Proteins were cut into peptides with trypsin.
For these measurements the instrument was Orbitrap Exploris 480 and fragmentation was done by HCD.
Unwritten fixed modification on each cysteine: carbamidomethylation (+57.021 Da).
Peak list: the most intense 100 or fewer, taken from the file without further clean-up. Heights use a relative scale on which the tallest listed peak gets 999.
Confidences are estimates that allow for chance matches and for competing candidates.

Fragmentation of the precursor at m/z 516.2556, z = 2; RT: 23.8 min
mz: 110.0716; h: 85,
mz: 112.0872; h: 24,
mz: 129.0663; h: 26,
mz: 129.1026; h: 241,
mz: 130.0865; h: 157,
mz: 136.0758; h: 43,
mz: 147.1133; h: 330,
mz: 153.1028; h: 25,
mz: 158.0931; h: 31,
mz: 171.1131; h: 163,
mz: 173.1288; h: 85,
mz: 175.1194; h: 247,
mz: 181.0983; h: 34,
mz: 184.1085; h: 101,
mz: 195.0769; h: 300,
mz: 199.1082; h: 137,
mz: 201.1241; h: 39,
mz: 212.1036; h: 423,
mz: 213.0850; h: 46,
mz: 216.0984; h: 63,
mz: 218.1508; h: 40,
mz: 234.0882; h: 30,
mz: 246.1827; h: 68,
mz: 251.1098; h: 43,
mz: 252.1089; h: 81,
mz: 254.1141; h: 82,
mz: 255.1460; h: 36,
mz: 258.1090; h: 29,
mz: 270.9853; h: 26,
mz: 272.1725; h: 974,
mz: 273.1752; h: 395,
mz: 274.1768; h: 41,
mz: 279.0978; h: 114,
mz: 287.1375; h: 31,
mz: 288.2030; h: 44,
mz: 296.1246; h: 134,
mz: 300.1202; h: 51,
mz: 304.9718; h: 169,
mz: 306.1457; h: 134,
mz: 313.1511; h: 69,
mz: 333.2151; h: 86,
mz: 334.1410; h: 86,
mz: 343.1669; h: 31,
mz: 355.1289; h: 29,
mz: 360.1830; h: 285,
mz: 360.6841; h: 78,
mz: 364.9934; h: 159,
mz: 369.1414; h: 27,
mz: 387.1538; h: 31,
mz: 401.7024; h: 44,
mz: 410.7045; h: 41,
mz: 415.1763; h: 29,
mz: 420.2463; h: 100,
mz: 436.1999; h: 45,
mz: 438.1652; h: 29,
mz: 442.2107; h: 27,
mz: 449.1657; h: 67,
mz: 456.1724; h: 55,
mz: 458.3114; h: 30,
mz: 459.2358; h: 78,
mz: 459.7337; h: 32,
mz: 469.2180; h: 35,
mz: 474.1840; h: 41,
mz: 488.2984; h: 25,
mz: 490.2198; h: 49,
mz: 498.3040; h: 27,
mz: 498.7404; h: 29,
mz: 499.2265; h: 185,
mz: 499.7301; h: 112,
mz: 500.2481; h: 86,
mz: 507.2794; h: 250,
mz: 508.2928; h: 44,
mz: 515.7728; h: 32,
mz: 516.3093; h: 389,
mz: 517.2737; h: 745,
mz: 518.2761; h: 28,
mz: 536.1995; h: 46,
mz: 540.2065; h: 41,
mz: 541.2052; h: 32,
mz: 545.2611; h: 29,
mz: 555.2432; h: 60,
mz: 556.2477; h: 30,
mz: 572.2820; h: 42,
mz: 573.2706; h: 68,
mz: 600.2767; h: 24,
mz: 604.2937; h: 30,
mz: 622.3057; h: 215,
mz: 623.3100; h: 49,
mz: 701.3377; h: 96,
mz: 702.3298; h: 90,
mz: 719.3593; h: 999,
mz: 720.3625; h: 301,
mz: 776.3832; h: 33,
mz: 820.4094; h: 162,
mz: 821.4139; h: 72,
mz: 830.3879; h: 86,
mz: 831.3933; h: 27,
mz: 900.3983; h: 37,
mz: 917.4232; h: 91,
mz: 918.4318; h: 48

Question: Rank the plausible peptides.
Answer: NPTPDSSSVK
Confidence: 0.99

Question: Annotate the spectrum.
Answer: 129.1026 [y1-H2O]; 130.0865 [y1-NH3]; 147.1133 [y1]; 171.1131 [internal PT-CO]; 181.0983 [internal PT-H2O]; 184.1085 [a2]; 195.0769 [b2-NH3]; 199.1082 [internal PT]; 212.1036 [b2]; 246.1827 [y2]; 296.1246 [b3-NH3]; 300.1202 [internal PDS]; 313.1511 [b3]; 333.2151 [y3]; 360.1830 [y7++]; 360.6841 [y7++ 13C]; 387.1538 [internal PDSS]; 401.7024 [y8-H2O++]; 410.7045 [y8++]; 420.2463 [y4]; 459.2358 [y9++]; 459.7337 [y9++ 13C]; 474.1840 [internal PDSSS]; 507.2794 [y5]; 604.2937 [y6-H2O]; 622.3057 [y6]; 623.3100 [y6 13C]; 702.3298 [y7-NH3]; 719.3593 [y7]; 720.3625 [y7 13C]; 820.4094 [y8]; 821.4139 [y8 13C]

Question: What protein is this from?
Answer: Carboxylic ester hydrolase (A0A8R2AMV7), residues 504 to 513 (not unique: other genes encoding it, 1).